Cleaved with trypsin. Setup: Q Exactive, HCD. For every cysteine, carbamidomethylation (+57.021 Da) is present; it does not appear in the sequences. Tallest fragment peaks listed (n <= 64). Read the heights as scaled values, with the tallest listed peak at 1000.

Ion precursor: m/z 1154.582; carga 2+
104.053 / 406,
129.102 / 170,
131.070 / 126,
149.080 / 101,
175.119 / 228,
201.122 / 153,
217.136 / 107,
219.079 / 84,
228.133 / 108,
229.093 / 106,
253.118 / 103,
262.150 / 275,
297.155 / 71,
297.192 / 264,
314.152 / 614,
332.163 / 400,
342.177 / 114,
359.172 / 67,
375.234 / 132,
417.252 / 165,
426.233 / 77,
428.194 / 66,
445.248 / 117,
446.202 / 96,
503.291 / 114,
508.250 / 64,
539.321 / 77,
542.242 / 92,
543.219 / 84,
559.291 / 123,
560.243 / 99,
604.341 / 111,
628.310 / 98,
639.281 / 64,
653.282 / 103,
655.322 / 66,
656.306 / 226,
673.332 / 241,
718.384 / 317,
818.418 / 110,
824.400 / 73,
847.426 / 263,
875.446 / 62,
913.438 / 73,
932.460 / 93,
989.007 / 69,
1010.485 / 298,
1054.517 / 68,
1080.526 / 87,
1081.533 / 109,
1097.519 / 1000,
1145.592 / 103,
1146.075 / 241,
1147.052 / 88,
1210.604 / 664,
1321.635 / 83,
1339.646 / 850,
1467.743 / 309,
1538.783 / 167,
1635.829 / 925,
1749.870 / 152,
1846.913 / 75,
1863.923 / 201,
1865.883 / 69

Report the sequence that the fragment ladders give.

Neutral mass 2307.149 Da (precursor m/z 1154.582, 2+).

y series (read from the C-terminus; start 19.018, water plus a proton):
y1 175.119: +156.101 = R
y2 262.150: +87.031 = S
y3 375.234: +113.084 = L/I
y4 503.291: +128.057 = Q
y5 604.341: +101.050 = T
y6 718.384: +114.043 = N
y7 847.426: +129.042 = E
y8 1010.485: +163.059 = Y
y9 1097.519: +87.034 = S
y10 1210.604: +113.085 = L/I
y11 1339.646: +129.042 = E
y12 1467.743: +128.097 = K
y13 1538.783: +71.040 = A
y14 1635.829: +97.046 = P
y15 1749.870: +114.041 = N
y16 1863.923: +114.053 = N
Subtracting the last y ion from MH+: 444.23 = a stretch that the mass alone does not identify

b ions: N-terminus first, starting mass one proton (1.007):
b2 201.122: +200.115 = maybe L/I + S, or T + V; order not shown
b3 332.163: +131.041 = M
b4 445.248: +113.085 = L/I
b5 559.291: +114.043 = N
b6 673.332: +114.041 = N

Sequence with mass gaps: <gap 200.115>MLNNPAKELSYENTQLSR. L stands for leucine or isoleucine, which have the same mass.

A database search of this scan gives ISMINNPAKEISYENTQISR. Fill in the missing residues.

IS weighs 200.116, for the gap of 200.115.
Its calculated mass is 2307.153 Da, and the precursor gives 2307.149.

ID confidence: 99%
Ions assigned: immonium M = 104.053, y(1) = 175.119, b(2) = 201.122, internal-SM = 219.079, internal-IN = 228.133, internal-NN = 229.093, y(2) = 262.150, internal-PAK = 297.192, b(3)-H2O = 314.152, b(3) = 332.163, internal-INN = 342.177, internal-MIN = 359.172, y(3) = 375.234, a(4) = 417.252, internal-PAKE = 426.233, b(4) = 445.248, y(4) = 503.291, internal-PAKEI = 539.321, b(5) = 559.291, y(5) = 604.341, b(6)-H2O = 655.322, b(6)-NH3 = 656.306, b(6) = 673.332, y(6) = 718.384, y(14)++ = 818.418, b(8)-NH3 = 824.400, y(7) = 847.426, y(15)++ = 875.446, y(16)++ = 932.460, y(17)++ = 989.007, y(8) = 1010.485, y(18)++ = 1054.517, b(10)-NH3 = 1081.533, y(9) = 1097.519, precursor-NH3++ = 1146.075, y(10) = 1210.604, y(11)-H2O = 1321.635, y(11) = 1339.646, y(12) = 1467.743, y(13) = 1538.783, y(14) = 1635.829, y(15) = 1749.870, y(16) = 1863.923